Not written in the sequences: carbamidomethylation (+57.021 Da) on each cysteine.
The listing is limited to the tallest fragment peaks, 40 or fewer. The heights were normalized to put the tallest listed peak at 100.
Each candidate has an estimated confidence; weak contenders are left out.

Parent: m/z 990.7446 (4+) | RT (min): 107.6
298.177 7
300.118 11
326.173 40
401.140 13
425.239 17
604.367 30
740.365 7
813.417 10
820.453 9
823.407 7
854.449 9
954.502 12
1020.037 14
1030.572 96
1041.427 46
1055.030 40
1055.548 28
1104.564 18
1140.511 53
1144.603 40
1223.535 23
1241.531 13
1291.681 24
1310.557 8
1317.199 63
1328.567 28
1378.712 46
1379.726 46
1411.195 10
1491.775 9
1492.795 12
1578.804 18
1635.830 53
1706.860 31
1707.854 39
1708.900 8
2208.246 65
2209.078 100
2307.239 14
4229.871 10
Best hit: NDGNPATHSFVTSPDLVVAMSIAGSLSFNPLTDTLKDK
Probability correct: 90%
Modified residues: none; Calculated monoisotopic mass: 3958.9622 Da; Mass error: -3.3 ppm; Explained intensity: 64%; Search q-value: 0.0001
Ions assigned:
298.177 7 unassigned
300.118 11 int(SPD)
326.173 40 unassigned
401.140 13 b4+
425.239 17 int(PDLV)
604.367 30 y5+
740.365 7 unassigned
813.417 10 unassigned
820.453 9 y7+
823.407 7 unassigned
854.449 9 unassigned
954.502 12 unassigned
1020.037 14 unassigned
1030.572 96 y9+
1041.427 46 b10+
1055.030 40 y20++
1055.548 28 unassigned
1104.564 18 y21++
1140.511 53 b11+
1144.603 40 y10+
1223.535 23 b12-H2O+
1241.531 13 b12+
1291.681 24 y11+
1310.557 8 b13-H2O+
1317.199 63 unassigned
1328.567 28 b13+
1378.712 46 y12+
1379.726 46 y12+ isotope
1411.195 10 unassigned
1491.775 9 y13+
1492.795 12 unassigned
1578.804 18 y14+
1635.830 53 y15+
1706.860 31 y16+
1707.854 39 y16+ isotope
1708.900 8 unassigned
2208.246 65 unassigned
2209.078 100 unassigned
2307.239 14 y22+
4229.871 10 unassigned

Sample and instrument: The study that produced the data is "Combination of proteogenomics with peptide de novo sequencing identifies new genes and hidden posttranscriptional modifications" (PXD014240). Species: Sordaria macrospora. Sample conditions: strain: R19027 (wild type); genotype: wild type; genome: PRJNA391581; material: mycelium; time: 7 days; medium: BMM liquid medium; method: trypsin digestion, pH 8. Digestion protease: trypsin.